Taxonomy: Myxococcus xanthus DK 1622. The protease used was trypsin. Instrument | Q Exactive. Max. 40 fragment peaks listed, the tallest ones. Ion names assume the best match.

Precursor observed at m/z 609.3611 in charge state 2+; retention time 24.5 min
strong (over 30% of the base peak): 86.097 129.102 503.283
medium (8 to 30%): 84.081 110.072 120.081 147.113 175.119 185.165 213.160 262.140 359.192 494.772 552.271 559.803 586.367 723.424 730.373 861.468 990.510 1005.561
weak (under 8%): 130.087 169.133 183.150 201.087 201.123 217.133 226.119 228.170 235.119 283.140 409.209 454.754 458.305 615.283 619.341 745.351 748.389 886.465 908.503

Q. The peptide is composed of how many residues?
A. Length: 11 residues.

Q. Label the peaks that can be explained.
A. 86.097 = imm(L/I) | 110.072 = imm(H) | 175.119 = y1+ | 185.165 = a2+ | 213.160 = b2+ | 283.140 = int PGQ | 454.754 = y8++ | 458.305 = y4+ | 494.772 = y9-NH3++ | 503.283 = y9++ | 586.367 = y5+ | 723.424 = y6+ | 908.503 = y8+ | 1005.561 = y9+

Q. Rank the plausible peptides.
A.
#1 IVPGQHQLAVR, probability 99%

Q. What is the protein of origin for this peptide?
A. Dihydrolipoamide acetyltransferase (MXAN_1924, Q1DB05), residues 138 to 148.

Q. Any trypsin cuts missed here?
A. No site was missed.

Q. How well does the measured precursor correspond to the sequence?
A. We calculate m/z 609.3593, so the error is +3.0 ppm.

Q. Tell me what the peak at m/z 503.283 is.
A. The ion at m/z 503.283 is y9++, corresponding to the last 9 residues (PGQHQLAVR), charge 2+.